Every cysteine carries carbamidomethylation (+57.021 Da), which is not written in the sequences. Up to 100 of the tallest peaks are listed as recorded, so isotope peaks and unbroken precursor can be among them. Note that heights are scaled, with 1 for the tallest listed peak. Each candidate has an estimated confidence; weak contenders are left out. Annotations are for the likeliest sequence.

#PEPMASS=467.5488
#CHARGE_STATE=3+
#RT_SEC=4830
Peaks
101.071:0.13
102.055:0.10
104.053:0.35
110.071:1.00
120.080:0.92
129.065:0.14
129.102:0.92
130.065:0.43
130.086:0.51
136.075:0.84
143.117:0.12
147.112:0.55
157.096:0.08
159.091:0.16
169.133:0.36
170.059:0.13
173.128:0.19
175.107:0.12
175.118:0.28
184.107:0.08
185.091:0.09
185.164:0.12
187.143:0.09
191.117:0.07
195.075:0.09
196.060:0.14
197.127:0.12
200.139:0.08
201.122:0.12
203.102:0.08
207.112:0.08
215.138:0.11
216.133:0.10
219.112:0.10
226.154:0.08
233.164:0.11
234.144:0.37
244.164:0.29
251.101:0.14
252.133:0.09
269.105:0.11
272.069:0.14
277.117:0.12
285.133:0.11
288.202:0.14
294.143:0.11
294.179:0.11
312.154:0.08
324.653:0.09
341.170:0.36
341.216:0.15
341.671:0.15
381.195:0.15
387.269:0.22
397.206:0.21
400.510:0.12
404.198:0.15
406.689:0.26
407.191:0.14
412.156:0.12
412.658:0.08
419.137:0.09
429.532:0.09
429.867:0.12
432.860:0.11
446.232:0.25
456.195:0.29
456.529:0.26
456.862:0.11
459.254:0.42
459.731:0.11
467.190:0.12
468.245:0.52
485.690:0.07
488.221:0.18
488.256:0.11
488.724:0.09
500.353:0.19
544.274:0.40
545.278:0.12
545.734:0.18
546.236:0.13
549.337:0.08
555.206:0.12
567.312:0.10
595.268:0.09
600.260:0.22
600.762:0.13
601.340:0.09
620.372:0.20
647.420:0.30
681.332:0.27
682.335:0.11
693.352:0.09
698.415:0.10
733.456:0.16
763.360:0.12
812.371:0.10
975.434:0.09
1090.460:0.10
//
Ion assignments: y1 (147.112), y2 (234.144), y3 (397.206), y4 (544.274), y5 (681.332), y5^2+ (341.170), y6 (812.371), y6^2+ (406.689), y7 (975.434), y7^2+ (488.221), y8 (1090.460), y8^2+ (545.734), y9^2+ (595.268), y10^3+ (429.532), y1-H2O (129.102), y1-NH3 (130.086), y2-H2O (216.133), b2-NH3 (195.075), b3-NH3 (294.143), a2 (184.107), int PVD (312.154), imm(M) (104.053), imm(H) (110.071), imm(F) (120.080), imm(Y) (136.075), y5^2+ isotope (341.671), y6^2+ isotope (407.191), y10^3+ isotope (429.867), y7^2+ isotope (488.724), y4 isotope (545.278), y8^2+ isotope (546.236), y5 isotope (682.335)
Candidate sequences: {"NPVDYMHFYSK": 0.99}
Mods: none; Calculated mass: 1399.6231 Da; Backbone bonds with an ion: 10 of 10; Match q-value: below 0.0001; Species: Sparus aurata

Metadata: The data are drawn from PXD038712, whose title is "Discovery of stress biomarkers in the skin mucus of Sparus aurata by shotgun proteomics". Species sampled: Sparus aurata. Conditions of this sample: material: skin mucus; treatment: hypoxia. Proteins were proteolysed with trypsin. Instrument used: Q Exactive.